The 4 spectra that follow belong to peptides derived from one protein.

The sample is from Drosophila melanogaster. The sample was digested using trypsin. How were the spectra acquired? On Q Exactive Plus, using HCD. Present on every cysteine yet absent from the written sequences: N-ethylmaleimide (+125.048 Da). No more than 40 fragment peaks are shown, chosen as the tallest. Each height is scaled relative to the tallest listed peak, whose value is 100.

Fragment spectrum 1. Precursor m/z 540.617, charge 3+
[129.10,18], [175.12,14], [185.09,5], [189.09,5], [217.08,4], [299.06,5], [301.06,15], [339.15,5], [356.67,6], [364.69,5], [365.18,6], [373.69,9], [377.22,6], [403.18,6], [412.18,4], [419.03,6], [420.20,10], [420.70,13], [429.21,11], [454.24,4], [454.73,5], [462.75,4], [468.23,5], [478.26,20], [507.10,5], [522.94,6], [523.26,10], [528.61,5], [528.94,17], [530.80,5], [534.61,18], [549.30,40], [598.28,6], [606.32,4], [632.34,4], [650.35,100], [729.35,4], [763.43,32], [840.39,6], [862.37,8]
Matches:
* QTKEQNQLTATTTR - 0.99
Identified fragments:
m/z 175.12: y1
m/z 356.67: b6-NH3++
m/z 365.18: b6++
m/z 377.22: y3
m/z 420.20: b7-H2O++
m/z 420.70: b7-NH3++
m/z 429.21: b7++
m/z 478.26: y4
m/z 534.61: p-H2O+++
m/z 549.30: y5
m/z 598.28: b5-NH3
m/z 632.34: y6-H2O
m/z 650.35: y6
m/z 729.35: b6
m/z 763.43: y7
m/z 840.39: b7-NH3

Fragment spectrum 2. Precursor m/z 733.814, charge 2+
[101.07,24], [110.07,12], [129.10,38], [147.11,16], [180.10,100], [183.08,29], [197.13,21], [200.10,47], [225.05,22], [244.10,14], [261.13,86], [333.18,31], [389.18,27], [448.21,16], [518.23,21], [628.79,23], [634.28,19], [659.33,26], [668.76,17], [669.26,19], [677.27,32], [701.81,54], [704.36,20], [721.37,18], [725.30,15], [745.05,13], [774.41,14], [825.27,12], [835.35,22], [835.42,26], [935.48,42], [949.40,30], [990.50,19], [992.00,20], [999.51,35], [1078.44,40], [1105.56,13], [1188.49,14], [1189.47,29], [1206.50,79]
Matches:
* IM(ox)QENSNWDGEK - 0.99
Identified fragments:
m/z 101.07: imm(Q)
m/z 129.10: y1-H2O
m/z 147.11: y1
m/z 197.13: b2-CH4SO
m/z 261.13: b2
m/z 333.18: y3
m/z 389.18: b3
m/z 448.21: y4
m/z 518.23: b4
m/z 634.28: y5
m/z 668.76: y11-NH3++
m/z 669.26: y11-NH3++ isotope
m/z 677.27: y11++
m/z 701.81: p-CH4SO++
m/z 725.30: p-NH3++
m/z 835.35: y7
m/z 949.40: y8
m/z 1078.44: y9
m/z 1188.49: y10-H2O
m/z 1189.47: y10-NH3
m/z 1206.50: y10

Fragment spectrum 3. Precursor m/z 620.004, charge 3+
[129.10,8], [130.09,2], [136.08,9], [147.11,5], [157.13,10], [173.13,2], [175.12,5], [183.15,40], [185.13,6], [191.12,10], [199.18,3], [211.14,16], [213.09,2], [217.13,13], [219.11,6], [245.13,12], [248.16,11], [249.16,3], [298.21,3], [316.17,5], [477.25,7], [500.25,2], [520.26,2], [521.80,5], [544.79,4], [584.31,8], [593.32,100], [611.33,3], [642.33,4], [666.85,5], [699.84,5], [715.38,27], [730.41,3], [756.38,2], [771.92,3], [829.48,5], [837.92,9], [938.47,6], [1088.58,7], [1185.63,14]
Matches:
* FAPIPFPPLSYKHDTK - 0.99
Identified fragments:
m/z 129.10: y1-H2O
m/z 130.09: y1-NH3
m/z 136.08: imm(Y)
m/z 147.11: y1
m/z 183.15: int. PI-CO
m/z 191.12: a2
m/z 211.14: int. PI
m/z 217.13: int. PF-CO
m/z 219.11: b2
m/z 245.13: int. PF
m/z 248.16: y2
m/z 316.17: b3
m/z 500.25: y4
m/z 544.79: y9++
m/z 584.31: y10-H2O++
m/z 593.32: y10++
m/z 666.85: y11++
m/z 715.38: y12++
m/z 771.92: y13++
m/z 1088.58: y9
m/z 1185.63: y10

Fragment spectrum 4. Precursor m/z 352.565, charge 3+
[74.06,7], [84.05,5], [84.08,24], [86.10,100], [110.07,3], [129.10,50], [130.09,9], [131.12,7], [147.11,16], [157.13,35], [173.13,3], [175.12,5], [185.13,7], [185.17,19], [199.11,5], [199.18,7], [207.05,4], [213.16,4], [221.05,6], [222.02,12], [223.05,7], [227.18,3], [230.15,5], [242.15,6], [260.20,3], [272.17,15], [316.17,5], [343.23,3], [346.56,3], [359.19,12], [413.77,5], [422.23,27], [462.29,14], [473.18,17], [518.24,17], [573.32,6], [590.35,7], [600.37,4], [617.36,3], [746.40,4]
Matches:
* TKIILKPDK - 0.99
Identified fragments:
m/z 74.06: y1++
m/z 84.08: imm(K-NH3)
m/z 86.10: imm(L/I)
m/z 129.10: y1-H2O
m/z 130.09: y1-NH3
m/z 147.11: y1
m/z 230.15: b2
m/z 343.23: b3
m/z 346.56: p-H2O+++
m/z 359.19: y3
m/z 413.77: y7++
m/z 600.37: y5

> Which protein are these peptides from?
Pre-mRNA-processing-splicing factor 8 (Prp8, A1Z8U0).